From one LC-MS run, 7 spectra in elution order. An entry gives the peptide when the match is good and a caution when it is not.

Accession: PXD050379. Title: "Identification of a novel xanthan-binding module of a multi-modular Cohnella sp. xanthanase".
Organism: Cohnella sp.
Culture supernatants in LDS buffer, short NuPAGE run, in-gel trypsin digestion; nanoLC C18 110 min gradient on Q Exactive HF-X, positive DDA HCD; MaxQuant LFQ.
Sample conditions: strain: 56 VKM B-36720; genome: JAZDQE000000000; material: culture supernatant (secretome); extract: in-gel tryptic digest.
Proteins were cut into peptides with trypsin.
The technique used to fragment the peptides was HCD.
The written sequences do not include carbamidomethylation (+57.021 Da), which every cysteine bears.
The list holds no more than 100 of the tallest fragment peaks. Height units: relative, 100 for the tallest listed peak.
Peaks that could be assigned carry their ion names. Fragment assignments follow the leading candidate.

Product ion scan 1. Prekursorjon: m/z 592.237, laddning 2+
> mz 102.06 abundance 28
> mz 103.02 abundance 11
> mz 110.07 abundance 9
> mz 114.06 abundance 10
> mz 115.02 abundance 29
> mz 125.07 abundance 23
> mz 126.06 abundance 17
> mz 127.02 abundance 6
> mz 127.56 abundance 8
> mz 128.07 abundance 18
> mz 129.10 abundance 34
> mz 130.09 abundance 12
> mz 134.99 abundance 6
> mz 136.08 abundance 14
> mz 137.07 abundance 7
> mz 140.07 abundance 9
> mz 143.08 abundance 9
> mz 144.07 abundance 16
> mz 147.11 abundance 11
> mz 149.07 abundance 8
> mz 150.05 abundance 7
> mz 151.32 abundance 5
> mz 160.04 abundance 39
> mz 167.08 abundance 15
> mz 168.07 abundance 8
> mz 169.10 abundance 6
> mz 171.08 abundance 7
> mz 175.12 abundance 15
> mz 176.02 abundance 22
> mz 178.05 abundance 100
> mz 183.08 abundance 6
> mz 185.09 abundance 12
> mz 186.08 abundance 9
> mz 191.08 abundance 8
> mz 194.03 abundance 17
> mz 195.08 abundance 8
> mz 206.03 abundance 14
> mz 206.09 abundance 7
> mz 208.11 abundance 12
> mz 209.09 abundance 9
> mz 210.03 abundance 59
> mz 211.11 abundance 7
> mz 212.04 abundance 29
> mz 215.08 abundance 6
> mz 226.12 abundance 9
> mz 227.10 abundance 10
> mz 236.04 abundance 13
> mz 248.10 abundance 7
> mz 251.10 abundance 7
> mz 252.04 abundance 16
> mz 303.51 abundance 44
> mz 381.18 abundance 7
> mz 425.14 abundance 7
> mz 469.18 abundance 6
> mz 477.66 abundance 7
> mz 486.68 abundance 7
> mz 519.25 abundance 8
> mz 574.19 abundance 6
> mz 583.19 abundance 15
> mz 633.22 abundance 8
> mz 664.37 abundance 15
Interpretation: no reliable match

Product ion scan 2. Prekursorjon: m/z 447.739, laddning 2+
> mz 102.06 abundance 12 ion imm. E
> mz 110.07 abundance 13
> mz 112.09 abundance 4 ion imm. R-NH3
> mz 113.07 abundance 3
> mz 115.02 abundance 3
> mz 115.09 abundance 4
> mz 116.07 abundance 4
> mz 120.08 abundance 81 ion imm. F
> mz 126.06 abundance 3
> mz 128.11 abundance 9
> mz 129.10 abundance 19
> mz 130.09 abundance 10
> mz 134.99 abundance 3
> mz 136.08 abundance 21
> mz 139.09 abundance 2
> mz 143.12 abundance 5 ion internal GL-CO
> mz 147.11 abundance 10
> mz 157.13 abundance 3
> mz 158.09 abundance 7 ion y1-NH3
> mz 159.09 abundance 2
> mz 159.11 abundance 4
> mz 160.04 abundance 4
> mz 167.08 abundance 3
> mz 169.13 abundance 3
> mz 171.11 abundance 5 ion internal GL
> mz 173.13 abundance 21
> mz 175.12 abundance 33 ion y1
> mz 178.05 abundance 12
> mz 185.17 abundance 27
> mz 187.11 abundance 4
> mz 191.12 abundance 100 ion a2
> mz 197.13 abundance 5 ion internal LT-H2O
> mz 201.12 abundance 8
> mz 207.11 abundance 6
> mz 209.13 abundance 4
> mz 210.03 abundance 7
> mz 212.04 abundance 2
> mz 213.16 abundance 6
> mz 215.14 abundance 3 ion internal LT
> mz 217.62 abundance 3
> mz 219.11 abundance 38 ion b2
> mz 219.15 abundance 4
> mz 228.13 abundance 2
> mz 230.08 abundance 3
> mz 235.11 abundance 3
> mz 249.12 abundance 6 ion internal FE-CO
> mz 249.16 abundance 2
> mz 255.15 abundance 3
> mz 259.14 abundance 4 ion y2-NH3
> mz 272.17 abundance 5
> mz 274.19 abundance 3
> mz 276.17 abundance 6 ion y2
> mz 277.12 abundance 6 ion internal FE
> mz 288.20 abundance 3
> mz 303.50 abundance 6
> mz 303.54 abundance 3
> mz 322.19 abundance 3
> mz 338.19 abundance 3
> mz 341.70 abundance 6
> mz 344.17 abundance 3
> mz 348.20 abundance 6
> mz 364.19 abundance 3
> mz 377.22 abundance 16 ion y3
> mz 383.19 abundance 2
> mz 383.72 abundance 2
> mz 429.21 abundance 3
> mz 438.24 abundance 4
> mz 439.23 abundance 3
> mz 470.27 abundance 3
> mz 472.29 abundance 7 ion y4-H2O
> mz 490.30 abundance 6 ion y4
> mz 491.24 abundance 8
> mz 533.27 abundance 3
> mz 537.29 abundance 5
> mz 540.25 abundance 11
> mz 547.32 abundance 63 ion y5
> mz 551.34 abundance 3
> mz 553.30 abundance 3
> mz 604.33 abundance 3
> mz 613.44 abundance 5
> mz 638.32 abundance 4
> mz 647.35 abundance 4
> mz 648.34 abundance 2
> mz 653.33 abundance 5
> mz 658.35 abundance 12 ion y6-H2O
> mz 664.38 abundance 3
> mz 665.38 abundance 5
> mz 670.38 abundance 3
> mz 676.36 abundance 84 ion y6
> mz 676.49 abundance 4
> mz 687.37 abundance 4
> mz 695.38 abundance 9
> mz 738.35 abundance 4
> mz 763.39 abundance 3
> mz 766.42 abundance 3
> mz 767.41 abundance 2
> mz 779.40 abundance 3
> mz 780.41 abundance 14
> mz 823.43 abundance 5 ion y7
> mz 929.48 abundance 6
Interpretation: AFEGLTTR
P(correct): 99%

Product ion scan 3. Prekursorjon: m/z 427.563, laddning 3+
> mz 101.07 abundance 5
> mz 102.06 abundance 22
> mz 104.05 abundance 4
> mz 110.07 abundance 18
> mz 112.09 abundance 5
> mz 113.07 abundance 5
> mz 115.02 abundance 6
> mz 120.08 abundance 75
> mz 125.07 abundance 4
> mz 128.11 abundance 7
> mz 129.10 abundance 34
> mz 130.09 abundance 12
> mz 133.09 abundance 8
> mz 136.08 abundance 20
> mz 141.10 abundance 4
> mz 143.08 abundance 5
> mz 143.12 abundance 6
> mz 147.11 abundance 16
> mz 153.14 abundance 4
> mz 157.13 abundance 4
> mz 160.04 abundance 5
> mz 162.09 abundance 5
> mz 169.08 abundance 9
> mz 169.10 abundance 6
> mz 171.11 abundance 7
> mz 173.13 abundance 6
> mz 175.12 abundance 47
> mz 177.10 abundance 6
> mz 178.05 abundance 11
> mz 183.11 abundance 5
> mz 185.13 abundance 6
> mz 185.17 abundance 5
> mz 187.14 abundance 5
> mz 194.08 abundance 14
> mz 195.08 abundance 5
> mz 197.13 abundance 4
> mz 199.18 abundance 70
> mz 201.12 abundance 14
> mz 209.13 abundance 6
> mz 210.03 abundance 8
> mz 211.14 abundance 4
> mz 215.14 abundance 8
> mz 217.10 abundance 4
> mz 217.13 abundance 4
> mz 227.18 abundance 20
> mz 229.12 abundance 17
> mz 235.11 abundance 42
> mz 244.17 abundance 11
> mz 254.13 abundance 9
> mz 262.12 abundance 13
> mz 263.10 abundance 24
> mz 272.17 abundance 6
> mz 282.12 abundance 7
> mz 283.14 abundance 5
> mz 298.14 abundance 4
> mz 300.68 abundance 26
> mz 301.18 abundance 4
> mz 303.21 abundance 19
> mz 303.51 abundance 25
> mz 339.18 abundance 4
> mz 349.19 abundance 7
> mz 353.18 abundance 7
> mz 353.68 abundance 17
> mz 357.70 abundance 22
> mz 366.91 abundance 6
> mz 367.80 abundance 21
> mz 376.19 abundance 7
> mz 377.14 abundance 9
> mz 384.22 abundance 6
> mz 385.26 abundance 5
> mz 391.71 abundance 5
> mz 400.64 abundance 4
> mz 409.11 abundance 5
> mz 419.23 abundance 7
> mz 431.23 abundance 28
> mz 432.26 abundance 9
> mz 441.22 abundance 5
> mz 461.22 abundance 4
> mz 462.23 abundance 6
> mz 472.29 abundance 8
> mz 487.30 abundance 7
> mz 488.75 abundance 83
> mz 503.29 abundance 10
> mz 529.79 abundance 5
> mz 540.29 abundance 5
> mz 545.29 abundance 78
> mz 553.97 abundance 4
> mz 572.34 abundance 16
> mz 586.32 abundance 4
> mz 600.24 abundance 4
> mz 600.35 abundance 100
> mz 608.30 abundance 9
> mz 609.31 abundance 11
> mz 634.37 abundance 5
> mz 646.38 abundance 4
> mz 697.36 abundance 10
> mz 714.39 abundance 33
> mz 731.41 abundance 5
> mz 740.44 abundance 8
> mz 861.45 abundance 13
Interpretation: unassigned

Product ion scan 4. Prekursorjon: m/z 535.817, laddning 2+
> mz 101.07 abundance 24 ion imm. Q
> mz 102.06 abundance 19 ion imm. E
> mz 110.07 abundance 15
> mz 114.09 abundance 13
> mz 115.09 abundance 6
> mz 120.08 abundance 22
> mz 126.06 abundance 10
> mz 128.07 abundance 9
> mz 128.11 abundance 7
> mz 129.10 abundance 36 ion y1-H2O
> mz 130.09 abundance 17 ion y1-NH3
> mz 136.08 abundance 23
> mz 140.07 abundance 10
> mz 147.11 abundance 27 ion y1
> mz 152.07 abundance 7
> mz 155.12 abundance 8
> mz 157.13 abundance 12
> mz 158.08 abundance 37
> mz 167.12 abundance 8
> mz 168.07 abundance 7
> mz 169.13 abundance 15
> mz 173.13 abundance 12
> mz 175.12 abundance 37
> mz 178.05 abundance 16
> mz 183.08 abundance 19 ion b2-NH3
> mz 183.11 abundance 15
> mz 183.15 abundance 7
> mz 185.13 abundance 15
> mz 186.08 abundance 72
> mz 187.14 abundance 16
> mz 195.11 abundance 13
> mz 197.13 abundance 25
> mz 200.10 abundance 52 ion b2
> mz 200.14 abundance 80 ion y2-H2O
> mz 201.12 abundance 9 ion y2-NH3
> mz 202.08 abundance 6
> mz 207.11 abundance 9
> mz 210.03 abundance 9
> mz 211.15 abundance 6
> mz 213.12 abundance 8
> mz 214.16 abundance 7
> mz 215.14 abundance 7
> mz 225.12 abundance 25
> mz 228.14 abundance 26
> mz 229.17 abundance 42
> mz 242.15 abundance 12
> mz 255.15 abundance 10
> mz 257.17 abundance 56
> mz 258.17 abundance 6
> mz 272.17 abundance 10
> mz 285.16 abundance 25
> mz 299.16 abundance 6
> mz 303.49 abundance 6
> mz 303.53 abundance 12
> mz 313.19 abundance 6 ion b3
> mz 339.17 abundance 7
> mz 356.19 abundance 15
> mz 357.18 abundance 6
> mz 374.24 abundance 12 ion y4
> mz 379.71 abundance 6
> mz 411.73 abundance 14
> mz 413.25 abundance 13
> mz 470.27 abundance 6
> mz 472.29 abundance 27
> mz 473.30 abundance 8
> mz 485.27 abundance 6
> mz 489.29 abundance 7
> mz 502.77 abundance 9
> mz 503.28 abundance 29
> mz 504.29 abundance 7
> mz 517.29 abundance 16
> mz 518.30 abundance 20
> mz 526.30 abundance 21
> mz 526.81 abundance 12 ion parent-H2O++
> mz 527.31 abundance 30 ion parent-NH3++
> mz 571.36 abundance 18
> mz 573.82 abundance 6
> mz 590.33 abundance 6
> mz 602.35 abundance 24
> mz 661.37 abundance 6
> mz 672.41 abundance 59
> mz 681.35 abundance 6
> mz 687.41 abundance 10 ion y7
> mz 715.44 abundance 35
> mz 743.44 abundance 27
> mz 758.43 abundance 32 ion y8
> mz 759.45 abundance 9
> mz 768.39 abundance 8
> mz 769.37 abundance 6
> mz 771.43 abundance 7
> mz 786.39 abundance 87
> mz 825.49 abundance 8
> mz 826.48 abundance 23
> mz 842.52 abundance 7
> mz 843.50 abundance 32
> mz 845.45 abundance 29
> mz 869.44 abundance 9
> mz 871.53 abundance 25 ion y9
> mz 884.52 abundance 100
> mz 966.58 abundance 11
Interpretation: AQIAEALGVAK
P(correct): 75%

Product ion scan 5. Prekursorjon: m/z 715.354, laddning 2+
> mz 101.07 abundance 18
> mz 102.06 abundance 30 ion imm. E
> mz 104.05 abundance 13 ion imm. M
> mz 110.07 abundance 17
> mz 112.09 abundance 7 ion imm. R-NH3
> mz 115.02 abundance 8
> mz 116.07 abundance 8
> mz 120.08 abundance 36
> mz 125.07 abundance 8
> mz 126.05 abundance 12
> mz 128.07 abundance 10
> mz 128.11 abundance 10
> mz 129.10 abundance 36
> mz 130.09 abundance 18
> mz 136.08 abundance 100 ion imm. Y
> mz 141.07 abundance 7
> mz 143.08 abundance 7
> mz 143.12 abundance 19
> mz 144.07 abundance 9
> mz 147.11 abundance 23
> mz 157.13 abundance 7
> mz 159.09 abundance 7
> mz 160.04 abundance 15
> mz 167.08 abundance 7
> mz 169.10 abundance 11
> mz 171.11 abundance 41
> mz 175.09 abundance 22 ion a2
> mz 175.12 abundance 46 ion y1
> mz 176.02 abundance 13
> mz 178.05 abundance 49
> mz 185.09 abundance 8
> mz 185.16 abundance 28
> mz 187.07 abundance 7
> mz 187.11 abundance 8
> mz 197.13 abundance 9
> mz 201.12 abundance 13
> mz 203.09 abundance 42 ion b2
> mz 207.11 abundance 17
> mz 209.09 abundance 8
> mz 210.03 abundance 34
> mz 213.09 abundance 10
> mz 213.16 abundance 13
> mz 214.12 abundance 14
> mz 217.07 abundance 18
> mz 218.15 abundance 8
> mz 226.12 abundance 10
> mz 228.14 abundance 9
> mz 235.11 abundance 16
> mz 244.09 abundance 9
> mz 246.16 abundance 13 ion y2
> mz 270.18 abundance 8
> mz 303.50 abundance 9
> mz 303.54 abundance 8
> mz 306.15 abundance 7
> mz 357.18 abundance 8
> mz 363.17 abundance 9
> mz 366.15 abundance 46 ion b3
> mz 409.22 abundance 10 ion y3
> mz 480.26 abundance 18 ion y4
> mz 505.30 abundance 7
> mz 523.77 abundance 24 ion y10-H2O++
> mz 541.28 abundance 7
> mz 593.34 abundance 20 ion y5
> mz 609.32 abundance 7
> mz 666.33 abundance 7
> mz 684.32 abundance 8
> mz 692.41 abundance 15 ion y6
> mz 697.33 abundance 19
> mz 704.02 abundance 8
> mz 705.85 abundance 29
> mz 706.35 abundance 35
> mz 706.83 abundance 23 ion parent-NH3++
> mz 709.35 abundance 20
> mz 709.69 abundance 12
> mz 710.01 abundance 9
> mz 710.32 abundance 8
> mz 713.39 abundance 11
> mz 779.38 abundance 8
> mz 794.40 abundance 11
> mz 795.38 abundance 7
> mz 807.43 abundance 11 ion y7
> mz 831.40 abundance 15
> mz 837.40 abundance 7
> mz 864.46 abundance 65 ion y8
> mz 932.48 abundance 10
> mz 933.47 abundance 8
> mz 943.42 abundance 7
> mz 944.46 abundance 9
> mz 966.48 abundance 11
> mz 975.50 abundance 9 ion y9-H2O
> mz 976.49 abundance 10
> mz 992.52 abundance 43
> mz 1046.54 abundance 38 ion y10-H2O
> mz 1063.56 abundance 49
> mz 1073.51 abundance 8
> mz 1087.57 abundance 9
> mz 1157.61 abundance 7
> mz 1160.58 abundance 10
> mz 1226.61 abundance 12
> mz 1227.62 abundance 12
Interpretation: MAYAEGDVIAYAR
P(correct): 90%

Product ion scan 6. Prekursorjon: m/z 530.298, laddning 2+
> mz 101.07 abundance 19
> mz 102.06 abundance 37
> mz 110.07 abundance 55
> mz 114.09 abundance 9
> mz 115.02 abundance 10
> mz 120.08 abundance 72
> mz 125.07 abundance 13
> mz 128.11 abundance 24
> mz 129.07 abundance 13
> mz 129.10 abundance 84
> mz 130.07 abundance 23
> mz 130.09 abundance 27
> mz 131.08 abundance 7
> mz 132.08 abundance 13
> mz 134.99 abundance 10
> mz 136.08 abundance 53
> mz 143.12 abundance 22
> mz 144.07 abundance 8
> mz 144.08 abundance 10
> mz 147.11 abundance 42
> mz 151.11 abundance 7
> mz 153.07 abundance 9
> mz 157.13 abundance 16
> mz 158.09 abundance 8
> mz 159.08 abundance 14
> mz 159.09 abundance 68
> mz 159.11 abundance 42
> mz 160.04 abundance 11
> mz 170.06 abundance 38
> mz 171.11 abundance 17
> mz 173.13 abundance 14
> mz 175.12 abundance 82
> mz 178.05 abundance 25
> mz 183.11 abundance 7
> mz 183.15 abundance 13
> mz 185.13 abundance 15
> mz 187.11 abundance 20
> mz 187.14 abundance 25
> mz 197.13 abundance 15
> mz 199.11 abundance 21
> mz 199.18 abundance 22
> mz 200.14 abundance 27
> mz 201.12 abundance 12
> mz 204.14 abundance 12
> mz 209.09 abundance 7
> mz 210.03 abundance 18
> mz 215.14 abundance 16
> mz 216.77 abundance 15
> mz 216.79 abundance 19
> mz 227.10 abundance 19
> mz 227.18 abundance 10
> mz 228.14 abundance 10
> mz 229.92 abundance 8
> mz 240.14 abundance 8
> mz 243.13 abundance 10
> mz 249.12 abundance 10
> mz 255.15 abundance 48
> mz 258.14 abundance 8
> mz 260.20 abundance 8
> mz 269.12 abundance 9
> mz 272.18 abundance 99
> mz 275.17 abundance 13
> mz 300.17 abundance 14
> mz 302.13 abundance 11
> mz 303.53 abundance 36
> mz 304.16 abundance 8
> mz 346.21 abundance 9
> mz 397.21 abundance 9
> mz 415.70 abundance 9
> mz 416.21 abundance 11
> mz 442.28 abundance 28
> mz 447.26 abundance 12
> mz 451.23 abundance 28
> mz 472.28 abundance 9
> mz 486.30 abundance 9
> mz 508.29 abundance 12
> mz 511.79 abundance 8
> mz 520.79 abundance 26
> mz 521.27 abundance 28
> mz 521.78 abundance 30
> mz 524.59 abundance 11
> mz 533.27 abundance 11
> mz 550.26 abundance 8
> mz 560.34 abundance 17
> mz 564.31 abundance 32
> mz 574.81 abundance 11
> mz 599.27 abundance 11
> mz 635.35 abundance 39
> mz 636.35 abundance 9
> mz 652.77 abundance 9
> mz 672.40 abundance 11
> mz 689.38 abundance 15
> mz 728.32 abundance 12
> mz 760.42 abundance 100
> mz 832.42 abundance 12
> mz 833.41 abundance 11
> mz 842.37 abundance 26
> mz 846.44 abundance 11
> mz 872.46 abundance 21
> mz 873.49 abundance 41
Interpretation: unknown

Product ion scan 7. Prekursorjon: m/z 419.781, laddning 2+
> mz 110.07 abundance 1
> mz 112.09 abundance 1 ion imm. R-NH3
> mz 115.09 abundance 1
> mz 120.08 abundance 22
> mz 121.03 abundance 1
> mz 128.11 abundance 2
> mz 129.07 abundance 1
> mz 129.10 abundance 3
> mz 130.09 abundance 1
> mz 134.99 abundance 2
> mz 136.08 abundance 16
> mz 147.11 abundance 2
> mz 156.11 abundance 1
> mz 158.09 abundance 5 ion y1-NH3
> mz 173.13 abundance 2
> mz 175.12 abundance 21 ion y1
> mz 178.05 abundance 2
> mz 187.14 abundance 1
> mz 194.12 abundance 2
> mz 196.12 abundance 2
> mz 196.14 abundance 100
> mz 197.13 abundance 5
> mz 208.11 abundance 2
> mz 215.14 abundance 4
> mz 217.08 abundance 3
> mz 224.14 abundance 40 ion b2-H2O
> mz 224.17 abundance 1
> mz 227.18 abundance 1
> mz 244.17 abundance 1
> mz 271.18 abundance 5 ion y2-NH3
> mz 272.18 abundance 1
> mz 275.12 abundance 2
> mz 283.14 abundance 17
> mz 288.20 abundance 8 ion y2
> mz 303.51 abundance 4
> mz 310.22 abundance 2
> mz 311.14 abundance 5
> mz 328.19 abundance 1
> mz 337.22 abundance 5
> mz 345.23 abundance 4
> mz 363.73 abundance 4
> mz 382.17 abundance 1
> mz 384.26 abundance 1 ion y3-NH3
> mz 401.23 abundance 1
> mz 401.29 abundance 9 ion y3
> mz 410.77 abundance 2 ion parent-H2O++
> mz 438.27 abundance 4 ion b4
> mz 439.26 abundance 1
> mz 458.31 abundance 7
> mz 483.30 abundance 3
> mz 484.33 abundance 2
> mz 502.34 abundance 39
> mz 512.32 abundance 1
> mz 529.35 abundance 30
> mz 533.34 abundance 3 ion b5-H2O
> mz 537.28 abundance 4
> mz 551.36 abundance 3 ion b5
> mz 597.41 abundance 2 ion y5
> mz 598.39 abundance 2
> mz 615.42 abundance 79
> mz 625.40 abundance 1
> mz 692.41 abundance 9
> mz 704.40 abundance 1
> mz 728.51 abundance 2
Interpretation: QLPVLIR
P(correct): 35%